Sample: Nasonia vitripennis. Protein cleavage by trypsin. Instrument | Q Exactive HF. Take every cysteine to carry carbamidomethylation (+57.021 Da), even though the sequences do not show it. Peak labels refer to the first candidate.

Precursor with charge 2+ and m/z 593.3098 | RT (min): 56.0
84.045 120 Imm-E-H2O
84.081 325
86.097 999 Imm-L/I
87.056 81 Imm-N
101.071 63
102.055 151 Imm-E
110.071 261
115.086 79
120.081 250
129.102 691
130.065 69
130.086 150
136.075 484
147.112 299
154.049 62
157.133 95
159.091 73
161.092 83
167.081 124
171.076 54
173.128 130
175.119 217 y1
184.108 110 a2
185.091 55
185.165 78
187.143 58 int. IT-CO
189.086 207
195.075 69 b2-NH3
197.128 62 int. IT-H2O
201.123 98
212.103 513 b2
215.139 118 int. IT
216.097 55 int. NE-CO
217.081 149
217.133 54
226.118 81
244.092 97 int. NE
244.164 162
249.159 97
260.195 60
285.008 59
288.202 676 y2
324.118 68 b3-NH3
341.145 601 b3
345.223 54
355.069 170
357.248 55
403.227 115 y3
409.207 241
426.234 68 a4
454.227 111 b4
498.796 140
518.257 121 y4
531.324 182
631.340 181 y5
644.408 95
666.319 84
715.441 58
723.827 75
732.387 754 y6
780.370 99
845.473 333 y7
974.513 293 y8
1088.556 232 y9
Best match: PNEITIDDLR
Confidence: very high, 99%
Modified residues: none
Elemental formula: C50H84N14O19
Calculated monoisotopic mass: 1184.6037 Da
Error: +1.1 ppm
Intensity explained: 52%
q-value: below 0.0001